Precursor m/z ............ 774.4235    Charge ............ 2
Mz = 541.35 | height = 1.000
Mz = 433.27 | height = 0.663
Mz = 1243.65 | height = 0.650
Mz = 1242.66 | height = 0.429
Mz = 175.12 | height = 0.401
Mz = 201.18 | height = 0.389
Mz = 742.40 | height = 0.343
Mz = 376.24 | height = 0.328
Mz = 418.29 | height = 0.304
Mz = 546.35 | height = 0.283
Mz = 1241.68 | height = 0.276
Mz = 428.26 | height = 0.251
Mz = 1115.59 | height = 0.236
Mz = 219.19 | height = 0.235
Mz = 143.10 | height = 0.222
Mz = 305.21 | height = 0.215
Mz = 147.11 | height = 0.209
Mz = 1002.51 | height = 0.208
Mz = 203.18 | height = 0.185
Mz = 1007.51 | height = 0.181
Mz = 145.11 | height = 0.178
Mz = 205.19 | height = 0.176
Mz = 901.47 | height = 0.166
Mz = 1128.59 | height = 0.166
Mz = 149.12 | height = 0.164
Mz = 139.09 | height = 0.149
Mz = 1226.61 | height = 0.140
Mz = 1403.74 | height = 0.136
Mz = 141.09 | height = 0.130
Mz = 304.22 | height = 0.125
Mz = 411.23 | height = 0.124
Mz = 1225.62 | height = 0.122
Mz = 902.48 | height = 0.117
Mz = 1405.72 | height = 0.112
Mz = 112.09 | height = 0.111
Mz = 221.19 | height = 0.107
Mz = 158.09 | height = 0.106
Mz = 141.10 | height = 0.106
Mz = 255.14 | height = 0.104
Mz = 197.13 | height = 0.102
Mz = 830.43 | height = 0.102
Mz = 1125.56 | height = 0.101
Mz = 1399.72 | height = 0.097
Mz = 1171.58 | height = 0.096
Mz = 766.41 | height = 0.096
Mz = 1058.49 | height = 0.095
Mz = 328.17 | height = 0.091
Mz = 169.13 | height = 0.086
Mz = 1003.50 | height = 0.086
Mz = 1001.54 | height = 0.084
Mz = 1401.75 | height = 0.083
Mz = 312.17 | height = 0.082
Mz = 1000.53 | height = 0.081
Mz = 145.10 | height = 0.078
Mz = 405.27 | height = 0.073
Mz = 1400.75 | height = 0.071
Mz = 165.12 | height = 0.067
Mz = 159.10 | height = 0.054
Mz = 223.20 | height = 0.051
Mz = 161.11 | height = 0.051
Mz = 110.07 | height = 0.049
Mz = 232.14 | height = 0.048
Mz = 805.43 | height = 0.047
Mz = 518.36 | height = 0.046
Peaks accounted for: 175.12 [y1], 232.14 [y2], 428.26 [y4], 541.35 [y5], 901.47 [y8], 1002.51 [y9], 1115.59 [y10], 433.27 [b1], 546.35 [b2], 1007.51 [b6], 158.09 [y1-NH3], 411.23 [y4-NH3], 405.27 [a1], 518.36 [a2], 112.09 [immonium R-NH3]
ID: [iTRAQ8plex]-QITMNDLPVGR (90%)
Mods: an iTRAQ 8-plex tag on the N-terminus
Formula: C59[13C]7H114N19[15N]O20S
Intensity explained: 34%
Bonds covered: 7 of 10
Protein: thioredoxin-dependent peroxiredoxin (Prx4, A0A8F9R3V3)
Residues: 202-212
Species: Ctenopharyngodon idella
Observed mass: 1546.832 Da
Order taken from the database: M4-D6, P8-V9

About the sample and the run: Proteins were digested with trypsin. Source instrument: Q Exactive.